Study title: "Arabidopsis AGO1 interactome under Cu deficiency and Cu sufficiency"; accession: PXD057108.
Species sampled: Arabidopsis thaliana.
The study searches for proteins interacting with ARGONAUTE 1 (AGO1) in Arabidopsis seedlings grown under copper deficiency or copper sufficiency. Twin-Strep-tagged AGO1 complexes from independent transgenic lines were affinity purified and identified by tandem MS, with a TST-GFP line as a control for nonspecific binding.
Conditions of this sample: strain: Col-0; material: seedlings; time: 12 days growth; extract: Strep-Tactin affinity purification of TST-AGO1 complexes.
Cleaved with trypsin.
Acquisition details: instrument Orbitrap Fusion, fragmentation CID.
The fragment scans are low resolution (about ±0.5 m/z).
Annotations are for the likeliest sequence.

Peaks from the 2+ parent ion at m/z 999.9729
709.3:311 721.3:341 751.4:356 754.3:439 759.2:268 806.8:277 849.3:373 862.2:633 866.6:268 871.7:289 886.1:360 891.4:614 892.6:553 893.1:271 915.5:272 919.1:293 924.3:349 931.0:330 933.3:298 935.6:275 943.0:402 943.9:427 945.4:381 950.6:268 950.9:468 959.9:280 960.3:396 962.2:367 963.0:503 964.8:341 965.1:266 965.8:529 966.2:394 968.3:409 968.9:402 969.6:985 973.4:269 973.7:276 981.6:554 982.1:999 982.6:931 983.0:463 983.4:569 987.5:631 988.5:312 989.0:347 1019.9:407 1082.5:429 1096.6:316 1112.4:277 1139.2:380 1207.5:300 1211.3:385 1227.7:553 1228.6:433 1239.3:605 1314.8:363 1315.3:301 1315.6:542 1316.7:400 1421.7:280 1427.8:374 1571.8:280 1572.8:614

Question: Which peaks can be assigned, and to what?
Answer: y9 (981.6), y11 (1227.7), b9-H2O (754.3), y11 M+1 (1228.6), y13 (1427.8), y7 (751.4), y17++ (871.7), y15 (1571.8), y10 (1112.4), y19++ (935.6), y8 (866.6)

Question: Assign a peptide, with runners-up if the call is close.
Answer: EGAGLGSLSDMDDLATTFAK
Match probability: 99%